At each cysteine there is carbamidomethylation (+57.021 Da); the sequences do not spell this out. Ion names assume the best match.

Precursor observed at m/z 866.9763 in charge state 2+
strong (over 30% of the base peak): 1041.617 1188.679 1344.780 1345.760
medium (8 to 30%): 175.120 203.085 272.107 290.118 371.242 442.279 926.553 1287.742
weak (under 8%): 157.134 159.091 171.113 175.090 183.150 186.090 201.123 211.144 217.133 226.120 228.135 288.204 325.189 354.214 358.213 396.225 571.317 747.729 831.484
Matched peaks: a2 at 175.090, y1 at 175.120, PL-CO internal at 183.150, b2 at 203.085, PL internal at 211.144, b3-H2O at 272.107, b3 at 290.118, y3-NH3 at 354.214, FPL internal at 358.213, y3 at 371.242, y4 at 442.279, y5 at 571.317, y7 at 831.484, y8-H2O at 926.553, y9 at 1041.617, y10 at 1188.679, y11 at 1287.742, y12 at 1344.780
Ranked matches:
1) AMSVGVFPLFLEAPVR [near certain, 99%]
Mods: none; Chemical formula: C82H129N19O20S; Monoisotopic mass: 1731.9382 Da; Cleavages seen: 11 of 15; Protein match: Uncharacterized protein (THAPSDRAFT_22483, B8C0M3); Neutral mass: 1731.938 Da; Residues whose order the peaks leave open: A1-M2, P8-L9, F10-L11, P14-V15

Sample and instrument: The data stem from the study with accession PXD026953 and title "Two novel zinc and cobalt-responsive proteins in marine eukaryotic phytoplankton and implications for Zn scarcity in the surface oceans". Digestion of the proteins employed trypsin. Tandem mass spectra were obtained on Q Exactive.